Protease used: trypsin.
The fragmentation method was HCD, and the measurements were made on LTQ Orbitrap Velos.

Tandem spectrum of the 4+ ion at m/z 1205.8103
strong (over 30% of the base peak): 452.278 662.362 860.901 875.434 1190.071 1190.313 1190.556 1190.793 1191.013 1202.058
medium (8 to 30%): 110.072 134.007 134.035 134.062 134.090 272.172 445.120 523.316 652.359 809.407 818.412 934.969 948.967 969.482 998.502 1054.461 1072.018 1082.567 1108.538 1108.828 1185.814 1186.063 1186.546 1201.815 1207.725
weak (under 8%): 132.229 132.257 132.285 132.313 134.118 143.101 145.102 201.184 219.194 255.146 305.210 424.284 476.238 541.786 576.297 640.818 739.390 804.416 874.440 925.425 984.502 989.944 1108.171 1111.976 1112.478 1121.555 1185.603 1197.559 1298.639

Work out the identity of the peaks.
y2 +PR: 272.172
y6: 662.362
y8 +PD: 874.440
y10 +FS: 1108.538
y15^2+: 860.901
y16^2+ +E: 925.425
y17^2+ +E: 989.944
y18^2+ +E: 1054.461
y19^2+ +D: 1111.976
b1 +[iTRAQ8plex]-F: 452.278
b2 +A: 523.316
b3 +E: 652.359
b4 +S: 739.390
b6 +TE: 969.482
b7 +I: 1082.567
b9 +SE: 1298.639
b12^2+ +LSH: 818.412
b13^2+ +N: 875.434
b14^2+ +F: 948.967
b15^2+ +V: 998.502
b16^2+ +M[Oxidation]: 1072.018
b17^2+ +V: 1121.555
y2-17: 255.146
b12-18^2+: 809.407
a1: 424.284
Imm-H: 110.072
whole tag: 305.210
y19^2+ isotope: 1112.478

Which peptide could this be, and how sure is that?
{"[iTRAQ8plex]-FAESTEISELSHNFVM[Oxidation]VNLEDEEEPRDEDFSPDGGYIPR": 0.99}

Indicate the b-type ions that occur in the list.
b1, b2, b3, b4, b6, b7, b9, b12, b13, b14, b15, b16 and b17.

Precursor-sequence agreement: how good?
The calculated m/z is 1205.8079, so the error is +2.0 ppm.